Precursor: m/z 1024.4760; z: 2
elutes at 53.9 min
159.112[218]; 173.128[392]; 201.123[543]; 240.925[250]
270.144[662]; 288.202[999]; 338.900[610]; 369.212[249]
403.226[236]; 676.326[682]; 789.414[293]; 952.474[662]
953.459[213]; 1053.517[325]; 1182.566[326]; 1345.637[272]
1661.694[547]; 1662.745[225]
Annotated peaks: 288.202 (y2 +LR) | 403.226 (y3 +D) | 676.326 (y6 +SAD) | 789.414 (y7 +L) | 952.474 (y8 +Y) | 1053.517 (y9 +T) | 1182.566 (y10 +E) | 1345.637 (y11 +Y) | 201.123 (b2 +SI) | 270.144 (b3-H2O) | 369.212 (b4-H2O) | 173.128 (a2)
Top candidate: SISVNSDYETYLSADDLR
Conf.: 0.99
Other contenders: none found
Molecular formula: C87H134N22O35
Calculated monoisotopic mass: 2046.9382 Da
Bond coverage: 9 of 17
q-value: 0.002
Stretches of unproven order: S1-I2, S3-D7, S13-D15, L17-R18

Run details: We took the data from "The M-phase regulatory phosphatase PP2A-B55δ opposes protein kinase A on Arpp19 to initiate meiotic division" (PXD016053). Species: Xenopus laevis. The proteins underwent trypsin digestion. The data come from Q Exactive Plus.